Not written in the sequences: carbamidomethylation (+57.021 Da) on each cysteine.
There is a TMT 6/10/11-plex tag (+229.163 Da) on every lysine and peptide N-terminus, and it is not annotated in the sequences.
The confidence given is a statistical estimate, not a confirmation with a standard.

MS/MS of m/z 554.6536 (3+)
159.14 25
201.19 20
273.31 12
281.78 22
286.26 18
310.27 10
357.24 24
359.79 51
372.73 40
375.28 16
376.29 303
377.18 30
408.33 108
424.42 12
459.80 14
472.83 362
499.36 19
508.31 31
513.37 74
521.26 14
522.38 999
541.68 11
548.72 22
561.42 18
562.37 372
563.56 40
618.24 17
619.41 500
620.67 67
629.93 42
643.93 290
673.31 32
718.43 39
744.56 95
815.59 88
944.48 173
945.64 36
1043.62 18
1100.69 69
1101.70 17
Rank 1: LGCLAAEVGWK
Certainty: secure
Theoretical neutral mass: 1660.9376 Da
Explained intensity: 92%
Backbone bonds with an ion: 7 of 10
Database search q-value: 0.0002
Source protein: 60S ribosomal protein L13a (PAPYR_5686, A0ABQ8UI61)
Residues: 154-164
Taxon: Paratrimastix pyriformis
Residues whose order the peaks leave open: L1-L4
Annotation: b8^2 522.38; y3 619.41; y2 562.37; b7^2 472.83; y1 376.29; b10^2 643.93; b7 944.48; b6^2 408.33; b5 744.56; b6 815.59; b8-18^2 513.37; b9 1100.69; y4^2 359.79; b5^2 372.73; y2 isotope 563.56; y4 718.43; b7 isotope 945.64; b4 673.31; y1 isotope 377.18; Imm-W 159.14; y2^2 281.78; precursor-18^3 548.72; b8 1043.62; b9 isotope 1101.70

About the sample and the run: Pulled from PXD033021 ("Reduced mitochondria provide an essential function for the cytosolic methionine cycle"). Sample source (organism): Paratrimastix pyriformis. Sample conditions: material: cells; tmt channels: differential centrifugation subcellular fractions (LOPIT). Proteins were cut into peptides with trypsin. Tandem mass spectra were obtained on Orbitrap Fusion by means of CID fragmentation. The fragment scans are low resolution (about ±0.5 m/z).